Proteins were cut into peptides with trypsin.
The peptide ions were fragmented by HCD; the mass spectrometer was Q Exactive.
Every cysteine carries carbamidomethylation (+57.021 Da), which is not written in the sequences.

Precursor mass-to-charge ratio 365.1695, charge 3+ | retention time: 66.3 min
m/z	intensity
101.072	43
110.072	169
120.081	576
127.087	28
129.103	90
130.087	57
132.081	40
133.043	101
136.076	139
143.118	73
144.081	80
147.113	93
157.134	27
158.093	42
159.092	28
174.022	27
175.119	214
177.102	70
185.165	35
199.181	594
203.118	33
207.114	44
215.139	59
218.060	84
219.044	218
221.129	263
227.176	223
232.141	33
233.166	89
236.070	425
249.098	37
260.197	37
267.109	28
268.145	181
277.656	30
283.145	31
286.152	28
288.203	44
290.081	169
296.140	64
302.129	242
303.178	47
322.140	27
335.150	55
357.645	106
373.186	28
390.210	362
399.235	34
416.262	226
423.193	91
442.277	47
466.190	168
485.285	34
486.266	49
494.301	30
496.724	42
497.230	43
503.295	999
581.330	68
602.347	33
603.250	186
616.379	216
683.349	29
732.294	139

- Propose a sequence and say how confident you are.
  TFLEHMCR
Est. probability: 99%

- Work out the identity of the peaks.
  120.08,Imm-F
221.13,a(2)
302.13,y(4) 2+
175.12,y(1)
603.25,y(4)
110.07,Imm-H
466.19,y(3)
732.29,y(5)
357.65,y(5)-H2O 2+
133.04,Imm-C(cam)
423.19,y(6) 2+
335.15,y(2)
497.23,y(7) 2+ isotope
158.09,y(1)-NH3
496.72,y(7) 2+